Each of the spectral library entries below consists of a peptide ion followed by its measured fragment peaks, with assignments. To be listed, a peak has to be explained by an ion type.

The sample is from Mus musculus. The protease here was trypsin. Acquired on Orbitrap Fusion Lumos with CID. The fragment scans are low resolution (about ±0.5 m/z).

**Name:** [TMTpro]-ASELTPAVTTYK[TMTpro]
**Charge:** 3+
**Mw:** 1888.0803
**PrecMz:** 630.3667
m/z  интенсивность [%]  отнесение
408.76  2  y4++
443.39  3  b6-H2O++
451.24  50  y1+
487.84  18  b7++
528.44  3  b8-H2O++
537.45  41  b8++
542.43  14  y7++
578.94  20  b9-H2O++
587.96  21  b9++
596.44  2  y2-H2O+
614.36  52  y2+
615.39  12  y2+ M+1
624.45  7  prec-H2O+++
638.49  5  b10++
711.13  100  b11-H2O++
715.40  9  y3+
716.39  2  y3+ M+1
720.12  15  b11++
806.42  18  b5+
807.55  7  b5+ M+1
816.47  10  y4+
817.51  4  y4+ M+1
974.54  4  b7+
975.63  2  b7+ M+1
1073.71  5  b8+
$$$$
Posterior probability: 0.99